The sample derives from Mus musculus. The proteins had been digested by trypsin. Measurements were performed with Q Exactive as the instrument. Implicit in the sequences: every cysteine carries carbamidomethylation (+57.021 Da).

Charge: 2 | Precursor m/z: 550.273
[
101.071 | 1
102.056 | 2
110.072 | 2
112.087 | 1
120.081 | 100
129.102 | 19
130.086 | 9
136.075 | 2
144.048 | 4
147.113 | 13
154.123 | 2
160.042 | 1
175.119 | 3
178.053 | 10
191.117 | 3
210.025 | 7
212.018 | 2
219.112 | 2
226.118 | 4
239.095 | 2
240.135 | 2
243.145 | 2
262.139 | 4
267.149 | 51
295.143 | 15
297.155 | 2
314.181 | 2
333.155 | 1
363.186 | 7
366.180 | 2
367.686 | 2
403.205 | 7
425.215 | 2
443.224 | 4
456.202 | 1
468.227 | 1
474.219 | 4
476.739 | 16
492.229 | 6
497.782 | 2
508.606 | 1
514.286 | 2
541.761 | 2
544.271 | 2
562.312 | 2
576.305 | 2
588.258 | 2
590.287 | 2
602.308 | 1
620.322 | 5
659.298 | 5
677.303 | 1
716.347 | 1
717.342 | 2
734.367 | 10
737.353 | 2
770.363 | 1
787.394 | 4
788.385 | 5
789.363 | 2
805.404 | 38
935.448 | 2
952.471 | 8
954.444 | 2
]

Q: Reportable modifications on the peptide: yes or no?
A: No, none to report.

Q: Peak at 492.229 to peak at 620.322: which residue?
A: For a gap of 128.093, the match is lysine (K), with residue mass 128.095.

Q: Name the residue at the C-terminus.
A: Lysine, written K.

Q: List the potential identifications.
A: FFANKETDK
Confidence: 0.99
Next best: n/a

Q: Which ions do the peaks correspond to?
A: 120.081 immonium F | 267.149 a2 | 805.404 y7 | 129.102 y1-H2O | 476.739 y8++ | 295.143 b2 | 147.113 y1 | 734.367 y6 | 130.086 y1-NH3 | 952.471 y8 | 403.205 y7++ | 363.186 y3 | 492.229 y4 | 620.322 y5 | 262.139 y2 | 474.219 y4-H2O | 443.224 ANKE internal | 787.394 y7-H2O | 191.117 FA-CO internal | 366.180 b3 | 219.112 FA internal | 243.145 NK internal | 314.181 ANK internal | 541.761 parent-NH3++ | 717.342 y6-NH3 | 367.686 y6++ | 935.448 y8-NH3 | 102.056 immonium E | 737.353 b6 | 602.308 y5-H2O | 333.155 FAN internal | 468.227 y8-NH3++

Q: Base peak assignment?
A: The peak at m/z 120.081 is immonium F: the immonium ion of phenylalanine.

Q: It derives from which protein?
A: Unconventional myosin-VI (Myo6, Q64331), residues 281 to 289.